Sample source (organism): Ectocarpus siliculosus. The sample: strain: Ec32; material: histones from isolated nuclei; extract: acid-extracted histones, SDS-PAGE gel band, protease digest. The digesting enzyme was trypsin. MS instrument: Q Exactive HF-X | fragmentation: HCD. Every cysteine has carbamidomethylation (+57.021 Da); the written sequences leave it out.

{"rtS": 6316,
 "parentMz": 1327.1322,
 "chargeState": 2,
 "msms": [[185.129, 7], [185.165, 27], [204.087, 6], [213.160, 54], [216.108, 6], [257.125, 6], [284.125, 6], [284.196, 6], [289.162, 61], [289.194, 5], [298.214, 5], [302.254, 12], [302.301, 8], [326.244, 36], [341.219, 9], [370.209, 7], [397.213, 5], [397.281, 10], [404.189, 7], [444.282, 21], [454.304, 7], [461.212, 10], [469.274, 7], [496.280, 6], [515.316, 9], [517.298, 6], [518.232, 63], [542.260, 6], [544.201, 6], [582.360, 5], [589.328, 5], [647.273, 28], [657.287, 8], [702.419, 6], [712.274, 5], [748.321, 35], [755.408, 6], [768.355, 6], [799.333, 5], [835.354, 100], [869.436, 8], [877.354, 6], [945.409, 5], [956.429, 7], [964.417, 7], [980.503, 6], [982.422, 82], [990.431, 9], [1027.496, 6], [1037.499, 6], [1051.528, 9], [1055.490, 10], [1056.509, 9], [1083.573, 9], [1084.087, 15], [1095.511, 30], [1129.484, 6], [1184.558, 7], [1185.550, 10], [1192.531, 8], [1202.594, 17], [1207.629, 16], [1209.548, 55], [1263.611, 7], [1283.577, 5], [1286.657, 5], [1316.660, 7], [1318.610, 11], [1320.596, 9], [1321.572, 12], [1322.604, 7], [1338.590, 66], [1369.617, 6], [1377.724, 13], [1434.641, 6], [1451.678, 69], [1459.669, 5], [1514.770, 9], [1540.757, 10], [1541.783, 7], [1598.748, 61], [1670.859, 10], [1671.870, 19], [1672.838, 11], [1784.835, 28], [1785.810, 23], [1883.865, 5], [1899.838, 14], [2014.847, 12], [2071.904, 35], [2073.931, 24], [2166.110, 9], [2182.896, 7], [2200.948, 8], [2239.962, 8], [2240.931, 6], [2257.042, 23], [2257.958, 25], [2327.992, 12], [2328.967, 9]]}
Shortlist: {"VILAGQGDDWFLENLFSTEGGDNR": "99%"}
Modifications: none
Molecular formula: C117H173N31O40
Precursor mass error: +1.6 ppm
Share of listed intensity explained: 65%
Backbone bonds with an ion: 20 of 23
Protein: Uncharacterized protein (Esi_0097_0002, D7G995)
Location: 25-48
Peak identities: {"int. LA": 185.13, "a(2)": 185.17, "b(2)": 213.16, "int. AGQ": 257.13, "y(2)": 289.16, "int. ILA": 298.21, "b(3)": 326.24, "int. LAGQ": 370.21, "b(4)": 397.28, "y(3)": 404.19, "b(5)": 454.30, "y(4)": 461.21, "y(5)": 518.23, "b(6)": 582.36, "y(6)": 647.27, "y(7)": 748.32, "y(8)": 835.35, "b(9)": 869.44, "y(9)-H2O": 964.42, "y(9)": 982.42, "b(10)-H2O": 1037.50, "y(10)": 1095.51, "b(11)-NH3": 1185.55, "y(11)-NH3": 1192.53, "b(11)": 1202.59, "y(11)": 1209.55, "parent-NH3^2+": 1318.61, "y(12)-H2O": 1320.60, "y(12)-NH3": 1321.57, "y(12)": 1338.59, "y(13)-NH3": 1434.64, "y(13)": 1451.68, "b(14)-H2O": 1540.76, "y(14)": 1598.75, "y(15)": 1784.84, "y(16)": 1899.84, "y(18)": 2071.90, "y(20)-NH3": 2239.96, "y(21)": 2327.99}